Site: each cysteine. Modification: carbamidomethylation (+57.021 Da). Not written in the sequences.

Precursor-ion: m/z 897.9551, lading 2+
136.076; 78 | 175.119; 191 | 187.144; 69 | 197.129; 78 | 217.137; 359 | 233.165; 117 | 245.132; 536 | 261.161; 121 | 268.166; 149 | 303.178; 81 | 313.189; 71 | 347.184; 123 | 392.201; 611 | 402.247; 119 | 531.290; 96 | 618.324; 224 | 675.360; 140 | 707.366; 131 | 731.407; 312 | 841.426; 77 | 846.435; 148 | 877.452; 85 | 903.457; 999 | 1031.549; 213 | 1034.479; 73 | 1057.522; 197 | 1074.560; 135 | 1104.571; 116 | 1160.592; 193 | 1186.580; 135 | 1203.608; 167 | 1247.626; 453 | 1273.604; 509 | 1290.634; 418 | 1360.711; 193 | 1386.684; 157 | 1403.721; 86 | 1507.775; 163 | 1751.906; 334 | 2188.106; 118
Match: MLFLSEK(carb)GDLSEVQR [90%]
Error: -1.4 ppm
Bond coverage: 13 of 14
Protein match: SEC-C domain-containing protein (HWQ14_16325, A0A7H8UI14)
Location: 669-683
Protein's organism: Enterobacter cloacae
Observed mass: 1793.896 Da
Ions assigned:
m/z 175.119: y1
m/z 303.178: y2
m/z 402.247: y3
m/z 531.290: y4
m/z 618.324: y5
m/z 731.407: y6
m/z 846.435: y7
m/z 903.457: y8
m/z 1074.560: y9
m/z 1203.608: y10
m/z 1290.634: y11
m/z 1403.721: y12
m/z 245.132: b2
m/z 392.201: b3
m/z 1057.522: y9-NH3
m/z 1186.580: y10-NH3
m/z 1273.604: y11-NH3
m/z 1386.684: y12-NH3
m/z 217.137: a2
m/z 233.165: internal-LF-CO
m/z 261.161: internal-LF

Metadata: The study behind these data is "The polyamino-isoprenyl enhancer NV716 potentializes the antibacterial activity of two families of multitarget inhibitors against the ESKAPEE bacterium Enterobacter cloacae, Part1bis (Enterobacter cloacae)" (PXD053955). Origin (species): Enterobacter cloacae. Recorded for this sample: strain: ATCC 23355; material: cell lysate; extract: streptavidin enrichment of click-labelled proteins. Enzymatic digestion was performed using trypsin. Spectra from Q Exactive Plus. Fragment peaks have been charge-reduced to 1+ wherever their charge could be determined.